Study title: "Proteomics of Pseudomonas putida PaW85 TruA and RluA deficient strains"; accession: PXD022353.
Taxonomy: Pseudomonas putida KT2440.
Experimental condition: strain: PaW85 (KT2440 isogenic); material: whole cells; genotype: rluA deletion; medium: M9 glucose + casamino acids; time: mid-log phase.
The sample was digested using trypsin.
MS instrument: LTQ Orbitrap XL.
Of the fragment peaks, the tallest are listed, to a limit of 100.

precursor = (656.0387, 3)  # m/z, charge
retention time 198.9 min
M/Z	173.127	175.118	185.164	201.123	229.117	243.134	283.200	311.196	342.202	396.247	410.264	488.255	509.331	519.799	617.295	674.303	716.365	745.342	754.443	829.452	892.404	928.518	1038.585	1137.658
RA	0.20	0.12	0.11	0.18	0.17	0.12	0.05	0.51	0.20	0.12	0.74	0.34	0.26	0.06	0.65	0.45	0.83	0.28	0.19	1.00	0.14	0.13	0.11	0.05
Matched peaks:
ion	m/z
y1	175.12
y4	488.26
y5	617.30
y6	716.37
y7	829.45
y8	928.52
b8	754.44
b11	1038.59
b11^2+	519.80
b12	1137.66
VE-CO internal	201.12
VE internal	229.12
IVE internal	342.20
Interpretation: GLKVGDALVNAVIVEAQNR
Confidence in the match: 90%
Next best: none
PTMs: none
Intensity explained: 58%
Cleavages seen: 7 of 18
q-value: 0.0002
Neutral mass: 1965.094 Da
Order not fixed by the main ion series: G1-L8, V9-A11, A16-N18